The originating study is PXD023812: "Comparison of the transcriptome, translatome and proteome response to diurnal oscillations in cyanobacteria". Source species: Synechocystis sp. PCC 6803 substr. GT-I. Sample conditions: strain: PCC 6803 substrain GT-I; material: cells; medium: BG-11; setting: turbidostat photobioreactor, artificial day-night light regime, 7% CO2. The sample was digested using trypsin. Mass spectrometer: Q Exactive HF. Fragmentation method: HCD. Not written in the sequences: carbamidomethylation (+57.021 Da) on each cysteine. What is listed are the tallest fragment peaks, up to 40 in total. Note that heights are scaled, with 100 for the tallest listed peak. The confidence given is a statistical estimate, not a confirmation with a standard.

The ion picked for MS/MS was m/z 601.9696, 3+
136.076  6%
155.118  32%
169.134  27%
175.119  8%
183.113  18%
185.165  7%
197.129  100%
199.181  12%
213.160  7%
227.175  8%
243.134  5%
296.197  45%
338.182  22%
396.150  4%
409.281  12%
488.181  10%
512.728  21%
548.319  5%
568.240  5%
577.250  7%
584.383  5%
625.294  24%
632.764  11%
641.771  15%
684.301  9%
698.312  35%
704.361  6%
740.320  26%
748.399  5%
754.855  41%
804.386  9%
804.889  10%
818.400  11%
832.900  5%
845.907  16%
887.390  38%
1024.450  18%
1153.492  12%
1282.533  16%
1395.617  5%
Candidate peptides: {"[Delta:H(2)C(2)]-IGVLIEEHFDGTEYR": 0.80}
Interpreted peaks:
ion	m/z
immonium Y	136.076
a2	169.134
y1	175.119
VL-CO internal	185.165
b2	197.129
LI-CO internal	199.181
VL internal	213.160
LI internal	227.175
IE internal	243.134
b3	296.197
y2	338.182
EEH internal	396.150
b4	409.281
y8(2+)	512.728
y9-H2O(2+)	568.240
y9(2+)	577.250
y5	625.294
y10-H2O(2+)	632.764
y10(2+)	641.771
y11(2+)	698.312
y6	740.320
y12(2+)	754.855
y13(2+)	804.386
y13(2+) iso1	804.889
y14(2+)	832.900
y7	887.390
y8	1024.450
y9	1153.492
y10	1282.533
y11	1395.617